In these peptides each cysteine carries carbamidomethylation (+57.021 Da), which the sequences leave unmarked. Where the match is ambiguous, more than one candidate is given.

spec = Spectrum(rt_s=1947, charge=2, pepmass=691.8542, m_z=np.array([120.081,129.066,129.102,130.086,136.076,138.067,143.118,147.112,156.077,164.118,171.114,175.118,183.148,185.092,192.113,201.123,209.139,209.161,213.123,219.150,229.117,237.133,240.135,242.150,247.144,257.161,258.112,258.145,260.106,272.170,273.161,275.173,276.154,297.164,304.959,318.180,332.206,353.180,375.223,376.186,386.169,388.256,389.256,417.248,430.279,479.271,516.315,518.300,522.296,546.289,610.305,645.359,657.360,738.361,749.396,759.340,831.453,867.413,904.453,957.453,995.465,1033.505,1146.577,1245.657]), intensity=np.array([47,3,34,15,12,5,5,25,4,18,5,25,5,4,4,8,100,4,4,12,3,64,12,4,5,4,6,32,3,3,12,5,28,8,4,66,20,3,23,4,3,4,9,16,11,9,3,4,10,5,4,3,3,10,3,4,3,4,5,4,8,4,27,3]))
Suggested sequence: HVLEMQEQLQK 99%
Chemical formula: C59H99N17O19S
Theoretical neutral mass: 1381.7024 Da
Precursor error: -6.2 ppm
Bond coverage: 10 of 10
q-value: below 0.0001
From protein: V-type proton ATPase 116 kDa subunit a 2 (Atp6v0a2, P15920)
Protein positions: 93-103
Order taken from the database: none
Assignments: y1-H2O 129.102; y1-NH3 130.086; y1 147.112; a2 209.139; b2 237.133; int QL 242.150; y2-H2O 257.161; y2-NH3 258.145; int MQ 260.106; y2 275.173; b3-H2O 332.206; int QEQ 386.169; y3 388.256; y4 516.315; b5 610.305; y5 645.359; b6 738.361; b7 867.413; y7 904.453; b8 995.465; y8 1033.505; y9 1146.577; y10 1245.657

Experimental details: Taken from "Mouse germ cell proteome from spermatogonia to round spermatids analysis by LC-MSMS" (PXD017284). Taxon: Mus musculus. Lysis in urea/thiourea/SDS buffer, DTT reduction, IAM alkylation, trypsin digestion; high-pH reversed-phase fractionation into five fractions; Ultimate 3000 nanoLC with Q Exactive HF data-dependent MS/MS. Sample conditions: material: male germ cells; fraction: fraction 1. Peptides were produced with trypsin as the protease. Acquisition details: instrument Q Exactive HF, fragmentation HCD.